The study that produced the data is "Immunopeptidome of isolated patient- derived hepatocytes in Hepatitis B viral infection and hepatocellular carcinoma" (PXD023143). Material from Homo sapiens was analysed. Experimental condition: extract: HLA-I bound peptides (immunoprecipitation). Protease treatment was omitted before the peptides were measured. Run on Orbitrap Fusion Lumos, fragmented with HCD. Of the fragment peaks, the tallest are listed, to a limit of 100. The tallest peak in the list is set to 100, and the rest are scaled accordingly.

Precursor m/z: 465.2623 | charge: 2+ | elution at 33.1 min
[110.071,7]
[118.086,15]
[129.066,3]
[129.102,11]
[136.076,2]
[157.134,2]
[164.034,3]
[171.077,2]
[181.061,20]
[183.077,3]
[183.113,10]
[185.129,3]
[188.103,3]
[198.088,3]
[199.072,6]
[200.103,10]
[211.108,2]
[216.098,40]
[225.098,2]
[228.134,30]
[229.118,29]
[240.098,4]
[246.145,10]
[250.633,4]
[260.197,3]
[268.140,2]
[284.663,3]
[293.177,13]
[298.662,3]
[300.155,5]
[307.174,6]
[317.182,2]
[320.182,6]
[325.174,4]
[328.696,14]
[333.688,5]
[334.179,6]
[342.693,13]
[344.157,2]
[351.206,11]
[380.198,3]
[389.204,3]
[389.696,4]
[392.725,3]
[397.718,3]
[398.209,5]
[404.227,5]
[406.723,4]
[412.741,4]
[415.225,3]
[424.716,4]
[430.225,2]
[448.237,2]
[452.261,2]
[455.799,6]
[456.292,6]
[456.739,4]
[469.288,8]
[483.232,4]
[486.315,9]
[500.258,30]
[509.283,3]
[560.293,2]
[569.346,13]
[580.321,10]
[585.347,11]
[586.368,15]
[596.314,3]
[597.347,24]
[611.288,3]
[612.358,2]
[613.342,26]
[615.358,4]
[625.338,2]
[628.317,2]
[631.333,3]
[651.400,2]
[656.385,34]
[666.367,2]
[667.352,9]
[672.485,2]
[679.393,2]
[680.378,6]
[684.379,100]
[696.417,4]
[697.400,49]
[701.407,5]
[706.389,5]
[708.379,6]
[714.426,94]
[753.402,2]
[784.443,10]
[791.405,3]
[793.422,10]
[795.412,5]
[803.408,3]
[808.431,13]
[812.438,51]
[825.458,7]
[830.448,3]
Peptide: SQQRLAQV (99%)
Mods: none; Theoretical neutral mass: 928.5090 Da; Error: +1.1 ppm; Bonds covered: 6 of 7; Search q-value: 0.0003; Protein match: Talin-1 (TLN1, Q9Y490); Position in protein: 1181-1188; Taxon: Homo sapiens; Observed mass: 928.510 Da; Residues the ladder does not order: S1-Q2
Marked peaks: b6 at 684.38; y6 at 714.43; b7 at 812.44; y6-NH3 at 697.40; b2 at 216.10; a6 at 656.39; b4 at 500.26; y2-H2O at 228.13; y2-NH3 at 229.12; b5 at 613.34; y5 at 586.37; y1 at 118.09; b6++ at 342.69; y5-NH3 at 569.35; a5 at 585.35; a7 at 784.44; int(AQ) at 200.10; y2 at 246.15; b6-NH3 at 667.35; int(QRLA) at 469.29; y7-NH3 at 825.46; b2-NH3 at 199.07; b5++ at 307.17; b6-NH3++ at 334.18; b7-NH3++ at 398.21; y3-NH3 at 300.16; b7-NH3 at 795.41; b6-H2O++ at 333.69; b4++ at 250.63; b7++ at 406.72; b4-NH3 at 483.23; a2 at 188.10; b7-H2O++ at 397.72; b2-H2O at 198.09; int(LA) at 185.13; b5-NH3 at 596.31; b5-NH3++ at 298.66; b3 at 344.16; b6-H2O at 666.37; y3 at 317.18; int(LA-CO) at 157.13